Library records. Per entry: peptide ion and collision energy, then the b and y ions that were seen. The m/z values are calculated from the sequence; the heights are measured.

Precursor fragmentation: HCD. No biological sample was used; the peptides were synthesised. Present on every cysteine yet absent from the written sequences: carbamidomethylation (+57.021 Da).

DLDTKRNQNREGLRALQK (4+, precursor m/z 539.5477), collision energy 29
147.113[211] "y1"
229.118[106] "b2"
344.145[33] "b3"
393.253[59] "y7(2+)"
486.249[29] "b8(2+)"
528.301[64] "y13(3+)"
566.299[47] "b14(3+)"
570.999[33] "y14(3+)"
604.682[302] "y15(3+)"
627.673[46] "b16(3+)"
643.024[999] "y16(3+)"
670.359[551] "b17(3+)"
680.719[51] "y17(3+)"
685.842[130] "b11(2+)"

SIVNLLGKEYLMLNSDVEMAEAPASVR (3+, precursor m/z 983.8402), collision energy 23
175.119[107] "y1"
201.123[79] "b2"
274.187[54] "y2"
361.219[77] "y3"
414.235[49] "b4"
527.319[110] "b5"
529.309[999] "y5"
559.316[45] "b10(2+)"
600.346[539] "y6"
615.858[102] "b11(2+)"
640.403[57] "b6"
681.378[69] "b12(2+)"
729.389[506] "y7"
737.921[57] "b13(2+)"
794.942[114] "b14(2+)"
800.426[559] "y8"
838.458[120] "b15(2+)"
860.406[50] "y16(2+)"
895.971[137] "b16(2+)"
931.467[387] "y9"
945.506[145] "b17(2+)"
954.562[57] "b9"
1010.027[200] "b18(2+)"
1060.509[538] "y10"
1075.547[66] "b19(2+)"
1111.066[72] "b20(2+)"
1117.625[142] "b10"
1159.578[100] "y11"
1175.587[129] "b21(2+)"
1212.101[95] "y22(2+)"
1230.709[262] "b11"
1274.604[109] "y12"
1361.750[239] "b12"
1474.834[127] "b13"

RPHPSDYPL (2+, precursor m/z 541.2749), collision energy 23
229.155[840] "y2"
254.161[539] "b2"
345.670[50] "b6(2+)"
391.220[117] "b3"
392.218[79] "y3"
427.201[176] "b7(2+)"
475.728[163] "b8(2+)"
690.332[175] "b6"
691.330[147] "y6"
828.389[387] "y7"
853.395[999] "b7"

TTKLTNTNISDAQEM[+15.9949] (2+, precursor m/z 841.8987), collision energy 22
166.053[537] "y1"
203.103[35] "b2"
295.096[991] "y2"
331.198[88] "b3"
423.154[454] "y3"
444.282[220] "b4"
494.192[344] "y4"
494.277[19] "b9(2+)"
545.329[246] "b5"
595.307[26] "b11(2+)"
609.218[236] "y5"
630.825[40] "b12(2+)"
659.372[178] "b6"
694.854[95] "b13(2+)"
696.250[999] "y6"
740.851[114] "y13(2+)"
759.376[522] "b14(2+)"
760.420[179] "b7"
809.335[204] "y7"
874.463[227] "b8"
923.378[211] "y8"
987.547[814] "b9"
1024.425[181] "y9"
1074.579[195] "b10"
1138.468[102] "y10"
1189.606[251] "b11"
1239.516[112] "y11"
1260.643[264] "b12"
1352.600[24] "y12"
1388.702[429] "b13"
1517.744[156] "b14"